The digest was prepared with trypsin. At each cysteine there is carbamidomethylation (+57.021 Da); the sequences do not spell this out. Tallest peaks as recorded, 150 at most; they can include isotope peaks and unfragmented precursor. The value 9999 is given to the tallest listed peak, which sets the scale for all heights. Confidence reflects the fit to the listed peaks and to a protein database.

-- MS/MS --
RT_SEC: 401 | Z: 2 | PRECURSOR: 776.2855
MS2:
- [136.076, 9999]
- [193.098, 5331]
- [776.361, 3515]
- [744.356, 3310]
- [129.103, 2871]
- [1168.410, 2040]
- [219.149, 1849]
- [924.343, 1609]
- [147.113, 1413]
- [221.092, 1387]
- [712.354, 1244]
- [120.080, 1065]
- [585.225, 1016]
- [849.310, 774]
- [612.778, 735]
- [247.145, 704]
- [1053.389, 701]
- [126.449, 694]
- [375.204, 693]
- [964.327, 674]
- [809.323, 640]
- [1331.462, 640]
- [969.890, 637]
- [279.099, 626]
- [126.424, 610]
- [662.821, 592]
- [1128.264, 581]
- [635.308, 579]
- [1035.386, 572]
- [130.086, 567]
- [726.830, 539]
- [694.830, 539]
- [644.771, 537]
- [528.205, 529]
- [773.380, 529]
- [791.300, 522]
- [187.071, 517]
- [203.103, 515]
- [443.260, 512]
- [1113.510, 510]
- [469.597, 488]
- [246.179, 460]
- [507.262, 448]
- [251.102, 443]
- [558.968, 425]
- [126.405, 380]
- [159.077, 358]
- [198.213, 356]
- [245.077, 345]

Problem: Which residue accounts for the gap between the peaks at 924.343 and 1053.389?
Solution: A difference of 129.046 is observed; it matches glutamate (E), residue mass 129.043.

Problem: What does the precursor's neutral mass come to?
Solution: By the relation M = (m/z − 1.00728) × 2, M is 1550.556 Da.

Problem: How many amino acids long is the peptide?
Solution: The peptide is 14 residues long.

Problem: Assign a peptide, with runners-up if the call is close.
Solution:
1) GYYDEDSHGHADAD | almost certain

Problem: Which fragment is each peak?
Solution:
- Y immonium, 136.076
- y2-H2O, 187.071
- a2, 193.098
- b2, 221.092
- int DE, 245.077
- int YD-CO, 251.102
- int YD, 279.099
- y5, 528.205
- y6, 585.225
- y8-H2O, 791.300
- y8, 809.323
- y9, 924.343
- y10, 1053.389
- y11, 1168.410
- y12, 1331.462

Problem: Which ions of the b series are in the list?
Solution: b2.

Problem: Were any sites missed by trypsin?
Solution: No, none.

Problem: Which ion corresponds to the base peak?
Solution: Peak at m/z 136.076, assigned Y immonium: the immonium ion of tyrosine.

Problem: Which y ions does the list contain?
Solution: y5, y6, y8, y9, y10, y11 and y12.